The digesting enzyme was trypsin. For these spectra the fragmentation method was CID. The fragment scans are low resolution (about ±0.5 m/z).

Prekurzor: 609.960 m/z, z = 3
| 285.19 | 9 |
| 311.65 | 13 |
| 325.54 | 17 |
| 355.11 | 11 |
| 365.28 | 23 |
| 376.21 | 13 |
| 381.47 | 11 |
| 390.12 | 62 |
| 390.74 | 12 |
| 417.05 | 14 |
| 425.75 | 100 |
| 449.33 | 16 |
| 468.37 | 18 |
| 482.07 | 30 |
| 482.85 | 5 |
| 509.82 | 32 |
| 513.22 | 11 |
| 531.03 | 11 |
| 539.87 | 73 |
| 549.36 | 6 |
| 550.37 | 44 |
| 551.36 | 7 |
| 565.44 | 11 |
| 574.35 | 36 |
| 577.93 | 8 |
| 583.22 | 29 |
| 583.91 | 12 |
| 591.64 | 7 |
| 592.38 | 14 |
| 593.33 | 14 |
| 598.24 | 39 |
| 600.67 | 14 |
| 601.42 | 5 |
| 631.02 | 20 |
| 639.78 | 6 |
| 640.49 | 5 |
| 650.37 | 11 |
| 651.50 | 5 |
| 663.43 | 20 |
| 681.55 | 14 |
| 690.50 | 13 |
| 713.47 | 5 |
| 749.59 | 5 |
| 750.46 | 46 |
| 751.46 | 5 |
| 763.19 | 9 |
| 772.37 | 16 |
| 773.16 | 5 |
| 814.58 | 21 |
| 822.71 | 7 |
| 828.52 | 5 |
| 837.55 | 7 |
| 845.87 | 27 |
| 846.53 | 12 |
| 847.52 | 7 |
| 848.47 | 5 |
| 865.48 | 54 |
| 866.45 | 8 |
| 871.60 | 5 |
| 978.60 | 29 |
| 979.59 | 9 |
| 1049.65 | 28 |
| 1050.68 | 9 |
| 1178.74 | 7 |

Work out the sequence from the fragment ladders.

The neutral mass is 1826.858 Da for the 3+ precursor at m/z 609.960.

y series | from C-terminus | start H2O + H+ (19.018):
y? 449.33: +430.31 = unidentified residues
y? 550.37: +101.04 = T
y? 663.43: +113.06 = L/I
y? 750.46: +87.03 = S
y? 865.48: +115.02 = D
y? 978.60: +113.12 = L/I
y? 1049.65: +71.05 = A
y? 1178.74: +129.09 = E
From: last y ion; to: whole peptide (MH+); difference: 649.13 = unidentified residues

Here is the b series, read from the N-terminus and starting from a proton (1.007):
b2 285.19: +284.18 = possibly F + H, or H + M(+15.99), or K/Q + R
b4 513.22: +228.03 = possibly D + L/I, or E + V, or M + P, or N + N
b5 650.37: +137.15 = H

Partial sequence: [gap 284.18][gap 228.03]HEALDSLT[gap 430.31]. Each L may be isoleucine.

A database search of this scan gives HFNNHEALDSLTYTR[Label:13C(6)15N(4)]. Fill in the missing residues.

HF weighs 284.127, for the gap of 284.18.
NN weighs 228.086, for the gap of 228.03.
YTR[Label:13C(6)15N(4)] weighs 430.220, for the gap of 430.31.
Whole peptide: calculated 1826.858 Da, measured 1826.858.

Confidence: very high
Fragment assignments:
- b(7) 2+, 425.75
- b(9) 2+, 539.87
- b(6) 2+, 390.12
- y(7), 865.48
- y(6), 750.46
- y(4), 550.37
- b(10)-H2O 2+, 574.35
- b(8) 2+, 482.07
- y(8), 978.60
- b(10) 2+, 583.22
- y(9), 1049.65
- y(14) 2+, 845.87
- b(11)-H2O 2+, 631.02
- y(5), 663.43
- y(3), 449.33
- b(12)-H2O 2+, 681.55
- b(12) 2+, 690.50
- b(9)-H2O 2+, 531.03
- b(5), 650.37
- b(4), 513.22
- y(9) isotope, 1050.68
- b(2), 285.19
- y(8) isotope, 979.59
- y(7) isotope, 866.45
- y(4) isotope, 551.36
- b(14) 2+, 822.71
- y(10), 1178.74
- b(11) 2+, 639.78
- b(5) isotope, 651.50
- y(6) isotope, 751.46